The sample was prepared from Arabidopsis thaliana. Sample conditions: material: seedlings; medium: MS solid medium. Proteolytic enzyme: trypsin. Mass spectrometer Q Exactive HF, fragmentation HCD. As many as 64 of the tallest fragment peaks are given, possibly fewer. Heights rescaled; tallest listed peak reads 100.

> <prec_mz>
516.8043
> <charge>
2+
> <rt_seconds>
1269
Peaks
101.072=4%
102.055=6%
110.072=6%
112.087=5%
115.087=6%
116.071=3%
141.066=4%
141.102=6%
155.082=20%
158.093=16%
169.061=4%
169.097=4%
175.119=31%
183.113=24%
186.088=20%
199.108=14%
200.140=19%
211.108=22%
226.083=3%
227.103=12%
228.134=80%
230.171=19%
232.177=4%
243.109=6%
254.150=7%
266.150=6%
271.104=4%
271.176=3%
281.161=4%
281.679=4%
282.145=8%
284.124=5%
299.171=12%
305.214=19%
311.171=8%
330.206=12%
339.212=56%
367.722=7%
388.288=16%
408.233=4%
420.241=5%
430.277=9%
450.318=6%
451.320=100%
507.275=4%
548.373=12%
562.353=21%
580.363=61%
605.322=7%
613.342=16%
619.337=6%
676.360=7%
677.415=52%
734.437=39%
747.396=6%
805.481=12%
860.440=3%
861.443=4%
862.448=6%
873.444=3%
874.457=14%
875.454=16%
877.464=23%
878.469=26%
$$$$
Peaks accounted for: y1 at 451.320; y2 at 580.363; y3 at 677.415; y4 at 734.437; y4^2 at 367.722; y5 at 805.481; b2 at 228.134; b3 at 299.171; y2-H2O at 562.353; b2-NH3 at 211.108; b3-H2O at 281.161; b3-NH3 at 282.145; a2 at 200.140; a3 at 271.176; int. GP at 155.082; int. NA-CO at 158.093; int. NA at 186.088; int. PE-CO at 199.108; int. PE at 227.103; int. NAG at 243.109; int. GPE at 284.124; immonium E at 102.055; intact tag at 305.214
What it could be: {"LNAGPEK(tmtpro)": "98%"}
Mods: a TMTpro tag on K7
Chemical formula: C39[13C]7H78N10[15N]2O14
Theoretical neutral mass: 1031.5936 Da
Precursor error: +0.4 ppm
Explained intensity: 57%
Bond coverage: 5 of 6
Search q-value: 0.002
Order taken from the database: L1-N2